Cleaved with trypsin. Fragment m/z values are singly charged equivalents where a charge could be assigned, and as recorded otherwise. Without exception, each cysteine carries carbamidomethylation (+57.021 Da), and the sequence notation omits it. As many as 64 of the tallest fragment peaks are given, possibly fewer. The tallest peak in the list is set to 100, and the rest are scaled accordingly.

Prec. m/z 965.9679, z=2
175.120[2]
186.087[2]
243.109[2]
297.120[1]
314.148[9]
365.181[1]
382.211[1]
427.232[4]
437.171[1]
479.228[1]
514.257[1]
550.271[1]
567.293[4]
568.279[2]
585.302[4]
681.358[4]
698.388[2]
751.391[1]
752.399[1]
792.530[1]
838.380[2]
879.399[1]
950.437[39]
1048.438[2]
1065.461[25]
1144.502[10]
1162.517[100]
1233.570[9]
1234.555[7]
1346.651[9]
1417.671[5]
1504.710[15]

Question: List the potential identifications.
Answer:
  ANQLSALAPN(deam)ASTCNLER - 0.98

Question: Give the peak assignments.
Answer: {"y1": 175.120, "y7": 879.399, "y8": 950.437, "y9": 1065.461, "y10": 1162.517, "y11": 1233.570, "y12": 1346.651, "y13": 1417.671, "y14": 1504.710, "b2": 186.087, "b3": 314.148, "b4": 427.232, "b5": 514.257, "b6": 585.302, "b7": 698.388, "y9-NH3": 1048.438, "y10-H2O": 1144.502, "b3-NH3": 297.120, "b6-H2O": 567.293, "b6-NH3": 568.279, "b7-NH3": 681.358, "b8-NH3": 752.399, "internal NQ": 243.109}

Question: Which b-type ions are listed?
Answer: b2, b3, b4, b5, b6 and b7.

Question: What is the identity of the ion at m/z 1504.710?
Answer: mz=1504.710; ion=y14; description=the last 14 residues (SALAPNASTCNLER), charge 1+

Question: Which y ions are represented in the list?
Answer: y1, y7, y8, y9, y10, y11, y12, y13 and y14.

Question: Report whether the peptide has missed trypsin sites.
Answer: No site was missed.